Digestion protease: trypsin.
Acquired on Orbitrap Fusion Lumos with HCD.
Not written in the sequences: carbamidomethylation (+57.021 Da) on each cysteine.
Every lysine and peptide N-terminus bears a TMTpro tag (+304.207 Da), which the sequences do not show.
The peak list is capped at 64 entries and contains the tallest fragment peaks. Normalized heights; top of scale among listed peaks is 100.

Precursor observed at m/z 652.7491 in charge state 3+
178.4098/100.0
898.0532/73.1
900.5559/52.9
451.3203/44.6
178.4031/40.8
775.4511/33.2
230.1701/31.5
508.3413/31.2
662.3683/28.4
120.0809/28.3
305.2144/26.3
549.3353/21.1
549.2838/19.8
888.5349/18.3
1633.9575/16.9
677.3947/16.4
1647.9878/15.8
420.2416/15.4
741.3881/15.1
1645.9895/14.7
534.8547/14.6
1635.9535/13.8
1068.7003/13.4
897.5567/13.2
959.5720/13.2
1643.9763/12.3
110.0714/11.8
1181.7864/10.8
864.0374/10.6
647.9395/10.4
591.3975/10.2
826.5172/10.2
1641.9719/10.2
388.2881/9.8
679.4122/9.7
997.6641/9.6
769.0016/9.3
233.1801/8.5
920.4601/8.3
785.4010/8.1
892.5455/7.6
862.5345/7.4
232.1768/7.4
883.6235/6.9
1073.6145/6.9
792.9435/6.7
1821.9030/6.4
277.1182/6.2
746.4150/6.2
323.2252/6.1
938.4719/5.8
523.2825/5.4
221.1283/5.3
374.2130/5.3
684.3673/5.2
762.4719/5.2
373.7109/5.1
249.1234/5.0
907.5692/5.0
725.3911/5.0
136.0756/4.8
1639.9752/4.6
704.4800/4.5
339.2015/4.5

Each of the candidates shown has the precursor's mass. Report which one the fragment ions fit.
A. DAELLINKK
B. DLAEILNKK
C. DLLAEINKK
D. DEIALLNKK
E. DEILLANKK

Option E: DEILLANKK.

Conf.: very strong, 99%
Fragment annotation:
451.32  y1
883.62  y2
997.66  y3
1068.70  y4
534.85  y4++
1181.79  y5
591.40  y5++
647.94  y6++
704.48  y7++
769.00  y8++
420.24  b1
549.28  b2
662.37  b3
775.45  b4
888.53  b5
959.57  b6
1073.61  b7
305.21  tag ion